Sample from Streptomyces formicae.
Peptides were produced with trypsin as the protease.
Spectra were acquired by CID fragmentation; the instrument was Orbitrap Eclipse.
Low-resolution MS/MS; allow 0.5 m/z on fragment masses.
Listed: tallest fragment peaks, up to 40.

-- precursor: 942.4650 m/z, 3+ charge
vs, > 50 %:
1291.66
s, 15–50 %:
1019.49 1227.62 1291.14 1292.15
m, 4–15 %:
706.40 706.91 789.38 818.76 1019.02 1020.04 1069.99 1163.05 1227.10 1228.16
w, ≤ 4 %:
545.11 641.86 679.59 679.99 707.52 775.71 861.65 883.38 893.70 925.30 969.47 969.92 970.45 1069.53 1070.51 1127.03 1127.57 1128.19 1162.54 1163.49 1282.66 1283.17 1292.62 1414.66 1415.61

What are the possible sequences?
[TMTpro]-AEDK[TMTpro]ETEPQETAVTDAEQPE 99%

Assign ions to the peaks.
y7 789.38; y13 1414.66; b6 1282.66; b7++ 706.40; b10++ 883.38; b12++ 969.47; b13++ 1019.49; b14++ 1069.53; b16++ 1162.54; b17++ 1227.10; b18++ 1291.14; y13 iso1 1415.61